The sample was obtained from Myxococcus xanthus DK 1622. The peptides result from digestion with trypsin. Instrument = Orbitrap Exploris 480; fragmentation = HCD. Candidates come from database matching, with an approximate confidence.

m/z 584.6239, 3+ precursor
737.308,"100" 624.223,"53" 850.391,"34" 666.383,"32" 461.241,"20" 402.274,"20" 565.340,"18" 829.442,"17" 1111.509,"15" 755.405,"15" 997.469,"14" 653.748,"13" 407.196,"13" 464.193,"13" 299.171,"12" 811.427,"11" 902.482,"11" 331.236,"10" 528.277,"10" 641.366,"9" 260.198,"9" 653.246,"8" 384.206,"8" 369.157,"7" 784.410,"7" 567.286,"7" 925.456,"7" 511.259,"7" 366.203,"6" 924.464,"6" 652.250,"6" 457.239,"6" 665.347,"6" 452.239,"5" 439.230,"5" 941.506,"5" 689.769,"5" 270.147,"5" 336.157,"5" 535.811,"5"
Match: AQVASAINFIIC(cam)C(cam)ER (very high, 99%)
Mods: carbamidomethylation on C12 and carbamidomethylation on C13
Precursor mass error: +0.2 ppm
Cleavages seen: 9 of 14
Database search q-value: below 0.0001
Neutral mass: 1750.850 Da
Residues the ladder does not order: A1-V3, A4-S5, C13-R15
Annotated peaks: 299.171: b3, 369.157: y5++, 439.230: b5-H2O, 457.239: b5, 464.193: y3, 528.277: b6, 624.223: y4, 641.366: b7, 737.308: y5, 755.405: b8, 850.391: y6, 902.482: b9, 997.469: y7, 1111.509: y8